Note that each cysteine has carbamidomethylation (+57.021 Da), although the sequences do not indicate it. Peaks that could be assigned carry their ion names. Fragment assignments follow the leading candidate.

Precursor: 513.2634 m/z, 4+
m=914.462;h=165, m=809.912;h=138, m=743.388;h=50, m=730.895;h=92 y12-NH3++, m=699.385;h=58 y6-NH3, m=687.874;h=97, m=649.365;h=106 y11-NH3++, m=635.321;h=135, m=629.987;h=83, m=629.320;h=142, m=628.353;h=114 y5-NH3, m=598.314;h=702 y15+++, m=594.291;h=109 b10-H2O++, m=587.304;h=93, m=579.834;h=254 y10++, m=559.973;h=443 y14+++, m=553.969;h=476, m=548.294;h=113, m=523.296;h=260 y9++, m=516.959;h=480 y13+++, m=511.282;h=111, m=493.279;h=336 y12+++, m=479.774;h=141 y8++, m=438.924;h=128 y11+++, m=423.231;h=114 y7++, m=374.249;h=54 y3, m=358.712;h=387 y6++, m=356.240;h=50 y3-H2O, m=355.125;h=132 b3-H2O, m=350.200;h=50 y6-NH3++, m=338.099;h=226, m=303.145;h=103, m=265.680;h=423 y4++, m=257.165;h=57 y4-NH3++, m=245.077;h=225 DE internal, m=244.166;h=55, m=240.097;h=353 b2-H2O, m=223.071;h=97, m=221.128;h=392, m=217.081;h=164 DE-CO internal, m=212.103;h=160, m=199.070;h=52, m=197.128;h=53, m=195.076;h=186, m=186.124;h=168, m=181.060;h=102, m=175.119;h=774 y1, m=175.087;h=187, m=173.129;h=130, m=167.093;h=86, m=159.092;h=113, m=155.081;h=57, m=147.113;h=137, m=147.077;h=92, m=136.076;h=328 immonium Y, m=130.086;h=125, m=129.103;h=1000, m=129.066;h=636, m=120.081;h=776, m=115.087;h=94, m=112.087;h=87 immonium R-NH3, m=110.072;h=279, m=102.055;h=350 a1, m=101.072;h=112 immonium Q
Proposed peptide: EQDEAYRLSLEADRAKR, probability 0.99
PTMs: none
Monoisotopic mass: 2049.0239 Da
Error: +0.3 ppm
Bonds covered: 13 of 16
Protein match: FAS-associated factor 1 (FAF1, Q9UNN5)
Location: 510-526
Observed mass: 2049.024 Da
Residues the ladder does not order: E1-Q2, A12-D13, A15-K16

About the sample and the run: Species: Homo sapiens. Experimental condition: material: peripheral blood mononuclear cells; treatment: untreated control; extract: cytoplasmic proteins; method: LC-MS/MS, Q Exactive. The digest was prepared with trypsin. The experiment used HCD for fragmentation.